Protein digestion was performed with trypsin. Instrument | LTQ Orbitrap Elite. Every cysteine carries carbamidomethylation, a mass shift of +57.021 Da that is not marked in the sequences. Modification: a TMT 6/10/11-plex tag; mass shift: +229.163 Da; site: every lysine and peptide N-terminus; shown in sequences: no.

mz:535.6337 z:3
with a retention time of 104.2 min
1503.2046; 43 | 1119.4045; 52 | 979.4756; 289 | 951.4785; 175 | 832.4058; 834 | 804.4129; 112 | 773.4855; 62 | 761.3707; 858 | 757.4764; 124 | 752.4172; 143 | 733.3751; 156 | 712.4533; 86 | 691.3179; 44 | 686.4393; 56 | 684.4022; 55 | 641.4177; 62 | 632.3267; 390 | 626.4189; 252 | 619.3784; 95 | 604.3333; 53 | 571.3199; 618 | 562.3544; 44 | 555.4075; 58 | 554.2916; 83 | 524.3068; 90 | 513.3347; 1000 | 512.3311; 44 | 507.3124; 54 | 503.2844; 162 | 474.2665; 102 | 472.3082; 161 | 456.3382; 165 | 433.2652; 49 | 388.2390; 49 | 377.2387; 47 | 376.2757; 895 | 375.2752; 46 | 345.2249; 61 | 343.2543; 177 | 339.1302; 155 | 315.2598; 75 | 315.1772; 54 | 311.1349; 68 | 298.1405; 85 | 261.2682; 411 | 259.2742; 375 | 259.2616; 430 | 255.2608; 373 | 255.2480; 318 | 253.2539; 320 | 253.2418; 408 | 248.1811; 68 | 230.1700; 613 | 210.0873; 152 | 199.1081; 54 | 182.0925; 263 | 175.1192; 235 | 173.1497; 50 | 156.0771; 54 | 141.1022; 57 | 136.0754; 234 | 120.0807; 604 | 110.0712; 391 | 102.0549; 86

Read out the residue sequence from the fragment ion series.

The precursor at m/z 535.6337, charge 3+, has a neutral mass of 1603.879 Da.

Reading the y ions from the C-terminus, with water plus a proton (19.018) as the start:
y1 376.2757: +357.2579 = K(+229.16)
y2 513.3347: +137.0590 = H
y3 626.4189: +113.0842 = L/I
y4 773.4855: +147.0666 = F
What remains between the final y ion and the whole peptide (MH+)? 831.40 = a gap of unknown composition

b series | from N-terminus | start H+ (1.007):
b1 343.2543: +342.2470 = L/I with the terminal +229.16
b2 503.2844: +160.0301 = C(+57.02)
b3 632.3267: +129.0423 = E
b4 761.3707: +129.0440 = E
b5 832.4058: +71.0351 = A
b6 979.4756: +147.0698 = F
Gap between the last b ion and the whole peptide (MH+, less water): 607.40 = a gap of unknown composition

With a calculated mass of 1603.880 Da, ICEEAFIHK is the matched peptide. The ladders do not distinguish L from I.

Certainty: very strong
Marked peaks:
* 376.2757 = y1
* 513.3347 = y2
* 626.4189 = y3
* 773.4855 = y4
* 343.2543 = b1
* 503.2844 = b2
* 632.3267 = b3
* 761.3707 = b4
* 832.4058 = b5
* 979.4756 = b6
* 315.2598 = a1
* 604.3333 = a3
* 733.3751 = a4
* 804.4129 = a5
* 951.4785 = a6
* 102.0549 = imm(E)
* 110.0712 = imm(H)
* 120.0807 = imm(F)
* 230.1700 = intact tag